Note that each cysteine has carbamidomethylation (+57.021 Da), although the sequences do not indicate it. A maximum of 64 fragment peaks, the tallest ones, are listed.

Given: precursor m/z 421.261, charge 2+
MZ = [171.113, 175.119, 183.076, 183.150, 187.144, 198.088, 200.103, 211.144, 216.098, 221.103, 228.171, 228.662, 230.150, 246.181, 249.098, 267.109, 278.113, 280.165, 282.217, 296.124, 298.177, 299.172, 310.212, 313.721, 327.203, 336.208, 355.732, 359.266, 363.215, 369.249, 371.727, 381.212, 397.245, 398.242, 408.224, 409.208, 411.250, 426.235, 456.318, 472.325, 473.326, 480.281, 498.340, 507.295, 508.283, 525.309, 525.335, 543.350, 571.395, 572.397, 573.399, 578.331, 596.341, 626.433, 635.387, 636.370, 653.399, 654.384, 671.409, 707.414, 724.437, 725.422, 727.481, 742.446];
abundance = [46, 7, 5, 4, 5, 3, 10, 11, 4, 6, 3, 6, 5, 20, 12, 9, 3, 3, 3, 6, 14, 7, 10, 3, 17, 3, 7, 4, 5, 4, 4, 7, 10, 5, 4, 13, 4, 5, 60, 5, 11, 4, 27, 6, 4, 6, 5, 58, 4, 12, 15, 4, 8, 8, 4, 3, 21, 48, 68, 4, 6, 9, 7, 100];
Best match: VAQSPLVK
Certainty: near certain, 99%
Chemical formula: C38H68N10O11
Measured neutral mass: 840.507 Da
Residues whose order the peaks leave open: V7-K8
Explained peaks: 171.113 b_2, 183.150 internal PL-CO, 198.088 internal QS-H2O, 200.103 internal AQ, 211.144 internal PL, 216.098 internal QS, 228.171 y_2-H2O, 228.662 y_4²⁺, 246.181 y_2, 280.165 internal SPL-H2O, 298.177 internal SPL, 299.172 b_3, 310.212 internal PLV, 327.203 y_6-H2O²⁺, 336.208 y_6²⁺, 359.266 y_3, 363.215 y_7-NH3²⁺, 371.727 y_7²⁺, 397.245 internal SPLV, 426.235 internal QSPL, 456.318 y_4, 525.335 y_5-H2O, 543.350 y_5, 578.331 b_6-H2O, 596.341 b_6, 653.399 y_6-H2O, 654.384 y_6-NH3, 671.409 y_6, 724.437 y_7-H2O, 725.422 y_7-NH3, 742.446 y_7

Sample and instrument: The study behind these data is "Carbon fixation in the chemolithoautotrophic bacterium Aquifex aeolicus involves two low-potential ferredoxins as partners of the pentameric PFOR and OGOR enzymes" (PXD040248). Source species: Aquifex aeolicus. The protease here was trypsin. Acquisition details: instrument Q Exactive, fragmentation HCD.